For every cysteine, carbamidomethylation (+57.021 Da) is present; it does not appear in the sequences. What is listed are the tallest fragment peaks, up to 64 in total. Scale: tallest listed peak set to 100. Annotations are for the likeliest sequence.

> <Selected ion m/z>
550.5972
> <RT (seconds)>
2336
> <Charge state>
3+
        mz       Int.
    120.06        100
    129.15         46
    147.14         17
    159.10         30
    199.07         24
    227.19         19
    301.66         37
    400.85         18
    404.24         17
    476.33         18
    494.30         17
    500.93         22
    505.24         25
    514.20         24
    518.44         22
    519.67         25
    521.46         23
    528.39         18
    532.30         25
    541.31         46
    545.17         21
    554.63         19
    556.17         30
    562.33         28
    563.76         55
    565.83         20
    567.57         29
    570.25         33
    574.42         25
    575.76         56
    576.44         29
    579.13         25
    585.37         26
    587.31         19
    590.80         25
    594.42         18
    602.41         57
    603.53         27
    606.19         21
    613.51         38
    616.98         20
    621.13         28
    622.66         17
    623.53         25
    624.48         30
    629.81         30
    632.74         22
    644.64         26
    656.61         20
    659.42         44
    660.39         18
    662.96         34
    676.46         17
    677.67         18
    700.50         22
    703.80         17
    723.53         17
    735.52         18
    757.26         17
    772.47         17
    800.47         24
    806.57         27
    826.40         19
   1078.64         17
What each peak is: 404.24 y4 | 505.24 y5 | 602.41 y6 | 659.42 y7 | 806.57 y8 | 519.67 y11²⁺ | 199.07 b2 | 514.20 b5 | 613.51 b6 | 700.50 b7 | 757.26 b8 | 585.37 y6-NH3 or a6 | 120.06 immonium F | 603.53 y6 iso1 | 660.39 y7 iso1
Leading candidate: TPEGEVSGSFGPTTAGR (very high, 99%)
Modified residues: none
Molecular formula: C69H108N20O27
Matched intensity: 29%
Backbone bonds with an ion: 10 of 16
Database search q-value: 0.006

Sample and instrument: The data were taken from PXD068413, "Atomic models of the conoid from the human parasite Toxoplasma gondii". In terms of species, the sample is from Toxoplasma gondii. Cryo-EM structures of the Toxoplasma gondii conoid complexes were determined and conoid proteins identified. Proteomics of isolated conoid preparations (gel-separated, pooled sections) supported protein identification; a single run is deposited. Protein cleavage by trypsin. The data come from Orbitrap Eclipse. Fragment tolerance: 0.5 m/z.